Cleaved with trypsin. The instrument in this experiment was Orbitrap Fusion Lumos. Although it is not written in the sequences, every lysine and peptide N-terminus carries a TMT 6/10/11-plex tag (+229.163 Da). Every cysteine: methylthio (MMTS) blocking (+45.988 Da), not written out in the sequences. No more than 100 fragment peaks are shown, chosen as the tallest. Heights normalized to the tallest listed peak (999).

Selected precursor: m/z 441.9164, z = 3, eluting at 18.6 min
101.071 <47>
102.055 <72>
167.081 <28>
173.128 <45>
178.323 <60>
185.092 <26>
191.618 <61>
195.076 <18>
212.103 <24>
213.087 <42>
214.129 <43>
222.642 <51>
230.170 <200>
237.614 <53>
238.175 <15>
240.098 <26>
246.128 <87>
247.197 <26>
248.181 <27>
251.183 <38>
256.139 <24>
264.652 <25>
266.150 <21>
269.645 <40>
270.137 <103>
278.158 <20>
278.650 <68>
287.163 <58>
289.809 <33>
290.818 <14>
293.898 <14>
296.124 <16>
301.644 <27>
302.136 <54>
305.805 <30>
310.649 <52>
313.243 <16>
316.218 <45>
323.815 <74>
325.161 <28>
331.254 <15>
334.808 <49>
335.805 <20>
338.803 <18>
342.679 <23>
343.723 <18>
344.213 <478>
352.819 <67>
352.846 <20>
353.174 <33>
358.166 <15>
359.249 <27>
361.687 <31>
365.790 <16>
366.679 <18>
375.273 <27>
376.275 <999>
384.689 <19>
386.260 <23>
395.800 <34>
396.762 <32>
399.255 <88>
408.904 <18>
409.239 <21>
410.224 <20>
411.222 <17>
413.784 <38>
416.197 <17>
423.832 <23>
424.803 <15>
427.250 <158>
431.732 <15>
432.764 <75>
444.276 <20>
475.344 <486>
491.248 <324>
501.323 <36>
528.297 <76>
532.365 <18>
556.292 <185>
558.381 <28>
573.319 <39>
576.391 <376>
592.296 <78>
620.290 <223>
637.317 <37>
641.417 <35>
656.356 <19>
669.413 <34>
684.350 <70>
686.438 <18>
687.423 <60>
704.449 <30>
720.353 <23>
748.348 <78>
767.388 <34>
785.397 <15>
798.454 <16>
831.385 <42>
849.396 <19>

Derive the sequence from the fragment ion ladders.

The precursor appears at m/z 441.9164 with charge 3+; its neutral mass is 1322.727 Da.

y series, read from the C-terminus, starting from water plus a proton (19.018):
y1 376.275: +357.257 = K(+229.16)
y2 475.344: +99.069 = V
y3 576.391: +101.047 = T
y4 704.449: +128.058 = Q
What is left from the last y ion to MH+: 619.29 = residues left unassigned

b fragments, read from the N-terminus, starting with one proton (1.007):
b1 344.213: +343.206 = N with the terminal +229.16
b2 491.248: +147.035 = M(+15.99)
b3 620.290: +129.042 = E
b4 748.348: +128.058 = Q
b5 849.396: +101.048 = T
Delta mass, final b ion to full peptide (MH+ minus water): 456.33 = a gap (could be K(+229.16) + V, in either order)

The matched sequence, NM(ox)EQTVK, has a theoretical mass of 1322.727 Da.

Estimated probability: 0.99
Peak assignments: 376.275 y1, 475.344 y2, 238.175 y2(2+), 576.391 y3, 704.449 y4, 344.213 b1, 491.248 b2, 620.290 b3, 748.348 b4, 849.396 b5, 359.249 y1-17, 558.381 y3-18, 686.438 y4-18, 687.423 y4-17, 343.723 y4-18(2+), 427.250 b2-64, 556.292 b3-64, 684.350 b4-64, 785.397 b5-64, 831.385 b5-18, 316.218 a1, 592.296 a3, 720.353 a4, 101.071 imm Q, 102.055 imm E, 230.170 tag ion